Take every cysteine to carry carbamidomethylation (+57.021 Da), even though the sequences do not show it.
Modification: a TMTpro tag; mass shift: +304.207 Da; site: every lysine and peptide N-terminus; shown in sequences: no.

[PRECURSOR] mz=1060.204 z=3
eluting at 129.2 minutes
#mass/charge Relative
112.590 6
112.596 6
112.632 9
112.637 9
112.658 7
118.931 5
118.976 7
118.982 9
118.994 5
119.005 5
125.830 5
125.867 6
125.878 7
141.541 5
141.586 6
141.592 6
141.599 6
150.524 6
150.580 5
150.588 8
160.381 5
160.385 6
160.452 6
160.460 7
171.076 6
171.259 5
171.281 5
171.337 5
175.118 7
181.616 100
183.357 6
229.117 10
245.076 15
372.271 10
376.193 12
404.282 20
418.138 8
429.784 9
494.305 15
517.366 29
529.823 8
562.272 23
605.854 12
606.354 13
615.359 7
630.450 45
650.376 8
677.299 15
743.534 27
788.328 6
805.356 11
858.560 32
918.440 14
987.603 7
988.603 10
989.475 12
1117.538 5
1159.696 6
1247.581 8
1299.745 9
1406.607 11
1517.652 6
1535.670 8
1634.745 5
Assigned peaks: {"175.118": "y_1", "376.193": "y_3", "562.272": "y_4", "677.299": "y_5", "805.356": "y_6", "918.440": "y_7", "989.475": "y_8", "1117.538": "y_9", "1406.607": "y_11", "404.282": "b_1", "517.366": "b_2", "630.450": "b_3", "743.534": "b_4", "858.560": "b_5", "987.603": "b_6", "1159.696": "b_8", "788.328": "y_6-NH3", "1517.652": "y_12-NH3", "1299.745": "b_10-H2O", "229.117": "int LD", "245.076": "int DE", "418.138": "int QCE"}
Likeliest peptide: VLILDEATSALDVQCEQALQDWNSR
Estimated confidence: 0.99
Mods: only the fixed ones | Formula: C130[13C]7H221N35[15N]2O47S | Intensity explained: 46% | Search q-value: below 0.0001 | Protein: Antigen peptide transporter 2 (TAP2, Q03519) | Species: Homo sapiens | Measured neutral mass: 3177.590 Da | Stretches of unproven order: A7-T8, S9-Q14, C15-E16, N23-S24

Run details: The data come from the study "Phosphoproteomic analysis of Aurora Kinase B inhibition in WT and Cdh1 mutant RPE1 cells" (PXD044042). The sample was taken from Homo sapiens. Enzyme used for proteolysis: trypsin. Note that the data were acquired on Orbitrap Eclipse with HCD fragmentation.